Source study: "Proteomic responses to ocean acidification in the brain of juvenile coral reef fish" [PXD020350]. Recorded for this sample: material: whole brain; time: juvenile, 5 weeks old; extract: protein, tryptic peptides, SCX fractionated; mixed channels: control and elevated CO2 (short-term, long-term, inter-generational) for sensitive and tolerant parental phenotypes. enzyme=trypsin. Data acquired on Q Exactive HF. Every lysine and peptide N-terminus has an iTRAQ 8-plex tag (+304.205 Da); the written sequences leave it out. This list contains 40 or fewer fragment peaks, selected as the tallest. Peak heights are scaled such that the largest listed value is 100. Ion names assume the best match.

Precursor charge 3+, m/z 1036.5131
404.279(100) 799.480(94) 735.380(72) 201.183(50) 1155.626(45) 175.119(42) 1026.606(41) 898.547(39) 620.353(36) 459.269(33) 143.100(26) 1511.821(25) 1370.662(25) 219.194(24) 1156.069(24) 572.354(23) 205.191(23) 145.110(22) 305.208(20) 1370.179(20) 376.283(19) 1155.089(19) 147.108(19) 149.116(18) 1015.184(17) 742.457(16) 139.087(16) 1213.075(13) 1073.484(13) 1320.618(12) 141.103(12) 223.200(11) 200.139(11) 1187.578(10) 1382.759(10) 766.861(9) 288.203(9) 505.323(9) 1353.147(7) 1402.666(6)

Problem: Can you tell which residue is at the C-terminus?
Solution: R = arginine.

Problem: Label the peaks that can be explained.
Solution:
m/z 175.12: y1
m/z 288.20: y2
m/z 376.28: a1
m/z 404.28: b1
m/z 459.27: y4
m/z 505.32: b2
m/z 572.35: y5
m/z 620.35: b3
m/z 735.38: b4
m/z 742.46: y7
m/z 799.48: y8
m/z 898.55: y9
m/z 1015.18: prec-CH4SO+++
m/z 1026.61: y10
m/z 1155.63: y11
m/z 1187.58: b8-H2O
m/z 1382.76: y13
m/z 1511.82: y14

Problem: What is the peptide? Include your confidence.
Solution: VTDDARENEM(ox)DENLEQVGGIIGNLR (near certain, 99%)

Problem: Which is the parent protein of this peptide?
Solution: Multifunctional fusion protein (A0A3Q1G6R5), residues 135 to 159; it is shared, with other genes numbering 1.